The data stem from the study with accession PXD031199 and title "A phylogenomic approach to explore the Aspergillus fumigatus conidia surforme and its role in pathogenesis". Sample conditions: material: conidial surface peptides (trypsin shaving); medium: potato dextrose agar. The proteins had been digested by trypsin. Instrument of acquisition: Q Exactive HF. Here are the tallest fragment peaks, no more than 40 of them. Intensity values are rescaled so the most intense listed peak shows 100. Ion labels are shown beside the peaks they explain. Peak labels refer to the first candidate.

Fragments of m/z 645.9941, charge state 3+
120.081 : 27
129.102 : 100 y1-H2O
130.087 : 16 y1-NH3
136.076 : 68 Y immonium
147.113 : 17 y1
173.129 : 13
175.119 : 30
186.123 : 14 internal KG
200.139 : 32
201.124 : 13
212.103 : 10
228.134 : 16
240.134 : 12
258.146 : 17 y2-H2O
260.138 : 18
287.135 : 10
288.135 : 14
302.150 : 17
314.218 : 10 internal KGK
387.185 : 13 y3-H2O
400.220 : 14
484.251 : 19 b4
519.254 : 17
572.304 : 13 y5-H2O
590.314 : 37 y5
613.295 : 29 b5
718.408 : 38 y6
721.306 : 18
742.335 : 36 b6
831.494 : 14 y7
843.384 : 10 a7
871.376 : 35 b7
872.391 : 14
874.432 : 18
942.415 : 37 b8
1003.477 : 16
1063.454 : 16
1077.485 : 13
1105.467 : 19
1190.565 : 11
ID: RTPEEEEAYIKGKEEK, 99%
Error: +1.0 ppm | Cleavages seen: 9 of 15 | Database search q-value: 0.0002 | Neutral mass: 1934.960 Da | Order not shown by the fragments: R1-E4, G12-E15